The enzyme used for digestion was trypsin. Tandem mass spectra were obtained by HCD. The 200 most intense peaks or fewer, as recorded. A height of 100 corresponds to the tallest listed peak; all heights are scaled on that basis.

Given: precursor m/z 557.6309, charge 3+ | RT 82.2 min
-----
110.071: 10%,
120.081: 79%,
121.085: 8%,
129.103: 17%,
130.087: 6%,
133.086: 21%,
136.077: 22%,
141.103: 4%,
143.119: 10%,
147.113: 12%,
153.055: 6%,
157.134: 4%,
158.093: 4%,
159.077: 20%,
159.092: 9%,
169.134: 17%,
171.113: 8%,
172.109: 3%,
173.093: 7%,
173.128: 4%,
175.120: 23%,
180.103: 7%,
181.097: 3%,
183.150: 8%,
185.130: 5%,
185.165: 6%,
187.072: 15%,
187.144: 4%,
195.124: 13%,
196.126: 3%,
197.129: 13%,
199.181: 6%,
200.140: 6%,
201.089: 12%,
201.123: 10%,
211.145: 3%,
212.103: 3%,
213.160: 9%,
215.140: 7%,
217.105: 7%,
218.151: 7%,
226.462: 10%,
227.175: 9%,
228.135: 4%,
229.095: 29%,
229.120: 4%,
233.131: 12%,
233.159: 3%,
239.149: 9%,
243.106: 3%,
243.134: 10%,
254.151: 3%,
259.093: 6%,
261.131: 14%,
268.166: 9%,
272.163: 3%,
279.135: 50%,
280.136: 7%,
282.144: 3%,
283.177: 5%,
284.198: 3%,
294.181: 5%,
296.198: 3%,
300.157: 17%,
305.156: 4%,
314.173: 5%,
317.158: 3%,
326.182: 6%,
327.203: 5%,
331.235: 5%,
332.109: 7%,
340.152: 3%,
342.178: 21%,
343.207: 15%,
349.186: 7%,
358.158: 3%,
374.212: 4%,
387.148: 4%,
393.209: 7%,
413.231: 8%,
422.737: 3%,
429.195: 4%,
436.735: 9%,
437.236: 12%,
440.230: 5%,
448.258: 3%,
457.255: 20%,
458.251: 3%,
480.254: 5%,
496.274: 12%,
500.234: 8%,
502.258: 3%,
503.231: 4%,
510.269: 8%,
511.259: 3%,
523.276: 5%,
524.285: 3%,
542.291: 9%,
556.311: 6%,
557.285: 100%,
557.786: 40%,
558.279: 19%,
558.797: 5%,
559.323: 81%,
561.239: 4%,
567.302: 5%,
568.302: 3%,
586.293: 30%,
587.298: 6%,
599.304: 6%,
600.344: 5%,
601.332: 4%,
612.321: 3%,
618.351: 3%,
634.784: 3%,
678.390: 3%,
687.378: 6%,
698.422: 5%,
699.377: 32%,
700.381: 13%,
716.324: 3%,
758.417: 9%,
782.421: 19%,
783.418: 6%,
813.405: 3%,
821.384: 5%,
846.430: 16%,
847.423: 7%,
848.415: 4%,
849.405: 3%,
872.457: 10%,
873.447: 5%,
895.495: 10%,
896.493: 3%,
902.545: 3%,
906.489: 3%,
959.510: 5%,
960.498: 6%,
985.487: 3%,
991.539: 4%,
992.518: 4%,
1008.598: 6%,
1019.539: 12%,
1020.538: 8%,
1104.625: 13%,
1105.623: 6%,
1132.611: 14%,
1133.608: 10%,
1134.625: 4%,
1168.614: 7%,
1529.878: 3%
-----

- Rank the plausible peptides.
  DAIEAVLLM[+15.9949]IENPAR (high)

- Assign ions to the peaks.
  699.377 → y6
586.293 → y5
175.120 → y1
159.077 → a2
457.255 → y4
782.421 → y7-CH4SO
300.157 → b3
846.430 → y7
343.207 → y3
187.072 → b2
700.381 → y6 13C
500.234 → b5
587.298 → y5 13C
783.418 → y7-CH4SO 13C
599.304 → b6
326.182 → y3-NH3
959.510 → y8
440.230 → y4-NH3
480.254 → y8^2
158.093 → y1-NH3
429.195 → b4
448.258 → y8-CH4SO^2
282.144 → b3-H2O
172.109 → y3^2
272.163 → a3

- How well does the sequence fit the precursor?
  That is an error of 0.0 ppm, since the calculated m/z is 557.6309.